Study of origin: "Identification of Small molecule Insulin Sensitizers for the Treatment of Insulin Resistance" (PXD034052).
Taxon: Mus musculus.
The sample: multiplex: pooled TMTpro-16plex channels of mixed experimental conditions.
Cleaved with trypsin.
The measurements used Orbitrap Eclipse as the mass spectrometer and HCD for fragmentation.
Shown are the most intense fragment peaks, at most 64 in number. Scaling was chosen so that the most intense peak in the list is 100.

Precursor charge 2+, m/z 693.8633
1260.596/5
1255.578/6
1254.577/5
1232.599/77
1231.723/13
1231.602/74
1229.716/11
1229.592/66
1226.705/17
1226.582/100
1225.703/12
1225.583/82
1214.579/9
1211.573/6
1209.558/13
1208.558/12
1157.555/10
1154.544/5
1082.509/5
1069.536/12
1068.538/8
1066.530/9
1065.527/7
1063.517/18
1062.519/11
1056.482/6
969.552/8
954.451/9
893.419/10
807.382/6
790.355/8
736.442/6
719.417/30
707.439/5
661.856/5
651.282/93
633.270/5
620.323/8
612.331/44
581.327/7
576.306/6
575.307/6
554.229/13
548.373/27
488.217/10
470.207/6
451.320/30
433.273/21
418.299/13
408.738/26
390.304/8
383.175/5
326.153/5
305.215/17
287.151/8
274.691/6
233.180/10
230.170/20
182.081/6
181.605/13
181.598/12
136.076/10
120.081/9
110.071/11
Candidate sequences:
1. (tmtpro)-QFRPPMGSY (very high)
Modified residues: a TMTpro tag on the N-terminus
Monoisotopic mass: 1385.7086 Da
Mass error: +2.5 ppm
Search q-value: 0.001
From protein: ADP-sugar pyrophosphatase (Nudt5, Q9JKX6)
Location: 81-89
Precursor neutral mass: 1385.712 Da
Peptide ends: one end was not made by the enzyme
Order taken from the database: P5-S8
Assigned peaks: 120.08 [immonium F], 136.08 [immonium Y], 182.08 [y1+], 305.22 [cleaved tag], 326.15 [internal PPM], 383.18 [internal PPMG], 408.74 [b4-NH3++], 433.27 [b1+], 470.21 [internal PPMGS], 554.23 [y5+], 633.27 [y6-H2O+], 651.28 [y6+], 719.42 [b3-NH3+], 736.44 [b3+], 790.36 [y7-NH3+], 807.38 [y7+], 954.45 [y8+]